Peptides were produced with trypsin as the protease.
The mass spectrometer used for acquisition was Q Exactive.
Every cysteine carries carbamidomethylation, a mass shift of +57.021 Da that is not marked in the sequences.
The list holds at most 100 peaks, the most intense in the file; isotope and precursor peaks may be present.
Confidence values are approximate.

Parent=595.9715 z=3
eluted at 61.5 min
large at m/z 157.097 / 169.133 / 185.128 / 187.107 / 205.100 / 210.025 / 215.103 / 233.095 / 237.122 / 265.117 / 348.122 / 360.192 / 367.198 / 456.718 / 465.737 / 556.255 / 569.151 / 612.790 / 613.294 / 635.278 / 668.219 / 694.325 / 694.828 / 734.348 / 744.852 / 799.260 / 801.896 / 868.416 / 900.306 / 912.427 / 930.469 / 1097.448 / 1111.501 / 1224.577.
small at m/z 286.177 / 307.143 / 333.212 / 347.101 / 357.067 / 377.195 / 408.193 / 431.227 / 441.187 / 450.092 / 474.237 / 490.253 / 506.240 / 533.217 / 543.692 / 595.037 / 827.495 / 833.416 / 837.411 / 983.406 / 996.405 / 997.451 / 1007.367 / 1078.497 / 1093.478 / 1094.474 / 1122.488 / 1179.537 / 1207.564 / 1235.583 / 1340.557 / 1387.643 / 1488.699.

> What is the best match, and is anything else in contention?
* LALTYINEDRTEGYK - confident, 99%

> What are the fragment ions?
185.128: b2
286.177: internal ALT
367.198: y3
377.195: y6²⁺
556.255: y9²⁺
612.790: y10²⁺
613.294: y10²⁺+i
694.325: y11²⁺
694.828: y11²⁺+i
744.852: y12²⁺
868.416: y7
997.451: y8
1093.478: y9-H2O
1094.474: y9-NH3
1111.501: y9
1207.564: y10-NH3
1224.577: y10
1387.643: y11
1488.699: y12